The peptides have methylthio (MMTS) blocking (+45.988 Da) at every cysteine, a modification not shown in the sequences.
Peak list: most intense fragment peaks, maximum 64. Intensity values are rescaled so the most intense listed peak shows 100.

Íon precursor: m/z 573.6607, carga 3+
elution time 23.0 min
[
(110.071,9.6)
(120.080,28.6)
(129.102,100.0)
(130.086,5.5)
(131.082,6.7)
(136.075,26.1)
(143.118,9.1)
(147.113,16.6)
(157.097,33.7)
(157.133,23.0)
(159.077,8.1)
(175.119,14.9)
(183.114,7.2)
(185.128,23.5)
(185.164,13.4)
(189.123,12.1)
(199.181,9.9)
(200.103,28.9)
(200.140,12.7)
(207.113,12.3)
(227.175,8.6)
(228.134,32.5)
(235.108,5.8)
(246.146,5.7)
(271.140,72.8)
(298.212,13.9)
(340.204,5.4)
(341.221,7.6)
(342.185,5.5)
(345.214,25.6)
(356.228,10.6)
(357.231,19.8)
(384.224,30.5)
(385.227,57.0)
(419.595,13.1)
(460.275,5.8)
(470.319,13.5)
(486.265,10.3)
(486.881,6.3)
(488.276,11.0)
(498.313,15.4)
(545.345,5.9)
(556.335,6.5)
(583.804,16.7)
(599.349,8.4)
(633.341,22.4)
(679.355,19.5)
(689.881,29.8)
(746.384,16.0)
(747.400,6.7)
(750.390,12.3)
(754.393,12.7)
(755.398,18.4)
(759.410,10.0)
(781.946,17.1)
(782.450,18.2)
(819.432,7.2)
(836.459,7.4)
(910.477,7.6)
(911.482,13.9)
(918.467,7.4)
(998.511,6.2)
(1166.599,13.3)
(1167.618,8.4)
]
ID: GVAILVSDKTDFKPTK
Match confidence: 99%
Runners-up: none in contention
PTMs: none | Chemical formula: C78H131N19O24 | Theoretical neutral mass: 1717.9614 Da | Source protein: LINE-1 retrotransposable element ORF2 protein (O00370) | Residues: 73-88 | Precursor neutral mass: 1717.960 Da
Peak assignments: a2 129.10, b2 157.10, b3 228.13, y12^2+ 689.88, Imm-F 120.08, y3 345.21, y11^2+ 633.34, y14^2+ isotope 782.45, y14^2+ 781.95, y10^2+ 583.80, y1 147.11, int(AIL) 298.21, y10 1166.60, a3 200.14, b4 341.22, y7 836.46, y7-17 819.43, y1-17 130.09

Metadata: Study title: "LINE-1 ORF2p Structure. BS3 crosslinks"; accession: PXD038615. This sample is of Homo sapiens origin. Conditions of this sample: material: purified full-length ORF2p protein; treatment: BS3 cross-linker. Cleavage enzyme: trypsin. Instrument and fragmentation method: Orbitrap Exploris 480, HCD.